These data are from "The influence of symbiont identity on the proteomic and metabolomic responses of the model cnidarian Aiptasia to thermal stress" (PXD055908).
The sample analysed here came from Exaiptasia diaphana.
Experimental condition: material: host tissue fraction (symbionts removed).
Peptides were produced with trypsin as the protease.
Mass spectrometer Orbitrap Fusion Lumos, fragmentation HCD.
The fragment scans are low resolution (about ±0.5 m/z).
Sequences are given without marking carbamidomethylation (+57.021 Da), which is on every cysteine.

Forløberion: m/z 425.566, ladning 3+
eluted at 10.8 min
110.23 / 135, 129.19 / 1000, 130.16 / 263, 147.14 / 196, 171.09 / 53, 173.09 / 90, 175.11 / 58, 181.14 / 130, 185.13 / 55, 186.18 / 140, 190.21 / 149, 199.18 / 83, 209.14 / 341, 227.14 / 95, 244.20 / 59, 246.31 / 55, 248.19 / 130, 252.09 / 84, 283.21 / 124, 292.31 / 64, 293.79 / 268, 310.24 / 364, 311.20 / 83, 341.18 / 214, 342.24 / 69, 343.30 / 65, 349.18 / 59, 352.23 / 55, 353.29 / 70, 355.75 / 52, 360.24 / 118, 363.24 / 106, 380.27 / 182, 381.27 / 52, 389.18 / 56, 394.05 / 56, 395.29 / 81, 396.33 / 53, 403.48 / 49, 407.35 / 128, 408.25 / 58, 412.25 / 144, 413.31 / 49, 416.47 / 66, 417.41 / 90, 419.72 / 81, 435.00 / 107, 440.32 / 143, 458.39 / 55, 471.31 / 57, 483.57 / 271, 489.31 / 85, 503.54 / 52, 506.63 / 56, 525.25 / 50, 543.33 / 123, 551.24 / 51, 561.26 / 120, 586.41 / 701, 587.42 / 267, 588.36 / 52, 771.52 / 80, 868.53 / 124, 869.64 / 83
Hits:
#1 HATPPGKPENVK [99%]
Mods: none; Calculated mass: 1273.6779 Da; Matched intensity: 57%; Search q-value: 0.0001; Protein: Uncharacterized protein (A0A913Y3E8); Species: Exaiptasia diaphana; Order not shown by the fragments: H1-A2
Explained peaks:
110.23 / 135 "?", 129.19 / 1000 "y1-H2O", 130.16 / 263 "?", 147.14 / 196 "y1", 171.09 / 53 "?", 173.09 / 90 "?", 175.11 / 58 "?", 181.14 / 130 "a2", 185.13 / 55 "?", 186.18 / 140 "?", 190.21 / 149 "?", 199.18 / 83 "?", 209.14 / 341 "b2", 227.14 / 95 "?", 244.20 / 59 "?", 246.31 / 55 "y2", 248.19 / 130 "?", 252.09 / 84 "?", 283.21 / 124 "?", 292.31 / 64 "?", 293.79 / 268 "y5++", 310.24 / 364 "b3", 311.20 / 83 "?", 341.18 / 214 "?", 342.24 / 69 "?", 343.30 / 65 "?", 349.18 / 59 "?", 352.23 / 55 "?", 353.29 / 70 "?", 355.75 / 52 "?", 360.24 / 118 "y3", 363.24 / 106 "?", 380.27 / 182 "?", 381.27 / 52 "?", 389.18 / 56 "b4-H2O", 394.05 / 56 "?", 395.29 / 81 "?", 396.33 / 53 "?", 403.48 / 49 "?", 407.35 / 128 "b4", 408.25 / 58 "?", 412.25 / 144 "?", 413.31 / 49 "?", 416.47 / 66 "?", 417.41 / 90 "?", 419.72 / 81 "parent-H2O+++", 435.00 / 107 "y8++", 440.32 / 143 "?", 458.39 / 55 "b9++", 471.31 / 57 "y4-H2O", 483.57 / 271 "y9++", 489.31 / 85 "y4", 503.54 / 52 "?", 506.63 / 56 "?", 525.25 / 50 "?", 543.33 / 123 "b6-H2O", 551.24 / 51 "?", 561.26 / 120 "b6", 586.41 / 701 "y5", 587.42 / 267 "y5 isotope", 588.36 / 52 "?", 771.52 / 80 "y7", 868.53 / 124 "y8", 869.64 / 83 "y8 isotope"